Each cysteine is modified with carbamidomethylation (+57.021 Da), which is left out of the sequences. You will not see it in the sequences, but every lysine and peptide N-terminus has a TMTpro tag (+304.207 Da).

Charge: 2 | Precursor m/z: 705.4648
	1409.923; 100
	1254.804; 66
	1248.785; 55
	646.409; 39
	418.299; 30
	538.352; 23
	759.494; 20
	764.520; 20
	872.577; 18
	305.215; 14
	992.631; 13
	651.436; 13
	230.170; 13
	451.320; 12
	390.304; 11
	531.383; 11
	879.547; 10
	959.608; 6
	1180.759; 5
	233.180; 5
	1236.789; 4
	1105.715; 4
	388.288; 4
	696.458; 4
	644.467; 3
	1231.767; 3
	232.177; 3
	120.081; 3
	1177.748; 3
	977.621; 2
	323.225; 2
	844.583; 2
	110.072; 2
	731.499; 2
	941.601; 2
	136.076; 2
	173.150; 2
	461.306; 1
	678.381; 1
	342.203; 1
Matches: {"LLDLLSK": "35%", "LLDILSK": "30%", "IIDIISK": "30%"}
I/L variants: identical fragment masses.
Measured neutral mass: 1408.915 Da
Peak labels for the first candidate: y1 451.320; y2 538.352; y3 651.436; y4 764.520; y5 879.547; y6 992.631; b1 418.299; b2 531.383; b3 646.409; b4 759.494; b5 872.577; b6 959.608; b6-H2O 941.601; a1 390.304; a4 731.499; a5 844.583; p-H2O^2 696.458; p 1409.923; internal LDL 342.203; cleaved tag 305.215

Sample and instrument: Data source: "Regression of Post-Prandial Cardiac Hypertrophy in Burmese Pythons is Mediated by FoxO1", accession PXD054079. Sample: Python bivittatus. Cleavage enzyme: trypsin. Acquired on Q Exactive HF-X. Note that fragments of known charge are reported as if singly charged.